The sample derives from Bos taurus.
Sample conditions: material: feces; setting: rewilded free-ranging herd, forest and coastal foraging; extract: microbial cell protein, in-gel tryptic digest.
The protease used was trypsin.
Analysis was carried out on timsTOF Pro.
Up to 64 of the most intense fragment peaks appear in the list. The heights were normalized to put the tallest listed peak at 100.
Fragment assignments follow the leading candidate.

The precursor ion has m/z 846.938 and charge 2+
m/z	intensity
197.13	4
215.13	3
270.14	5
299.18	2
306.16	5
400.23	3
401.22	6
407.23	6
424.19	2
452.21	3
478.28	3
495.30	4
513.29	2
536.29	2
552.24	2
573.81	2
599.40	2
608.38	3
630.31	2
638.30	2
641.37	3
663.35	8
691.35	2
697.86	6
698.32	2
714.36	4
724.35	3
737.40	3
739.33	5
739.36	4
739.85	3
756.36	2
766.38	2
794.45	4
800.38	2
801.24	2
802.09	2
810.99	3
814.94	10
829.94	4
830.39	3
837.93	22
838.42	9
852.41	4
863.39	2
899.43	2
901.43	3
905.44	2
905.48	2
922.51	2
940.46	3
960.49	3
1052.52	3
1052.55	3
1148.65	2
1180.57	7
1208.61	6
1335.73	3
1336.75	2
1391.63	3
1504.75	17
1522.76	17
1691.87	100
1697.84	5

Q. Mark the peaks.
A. 299.18 (b3+) | 400.23 (b4+) | 407.23 (y3+) | 641.37 (b6+) | 663.35 (y5+) | 697.86 (y11++) | 814.94 (precursor-CH4SO++) | 837.93 (precursor-H2O++) | 838.42 (precursor-NH3++) | 899.43 (b8-H2O+) | 905.48 (y7+) | 1052.52 (y8+) | 1180.57 (y9+) | 1335.73 (b12-CH4SO+) | 1504.75 (y12-H2O+) | 1522.76 (y12+)

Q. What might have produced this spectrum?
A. AVQTLQM[Oxidation]ELQQIM[Oxidation]K - 99%

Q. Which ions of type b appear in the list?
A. b3, b4 and b6.

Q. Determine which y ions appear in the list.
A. y3, y5, y7, y8, y9, y11 and y12.

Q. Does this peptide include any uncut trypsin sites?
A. Zero missed sites.

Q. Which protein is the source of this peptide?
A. Glutamine--fructose-6-phosphate aminotransferase [isomerizing] 1 (GFPT1, A0AAA9STY1), residues 323 to 336.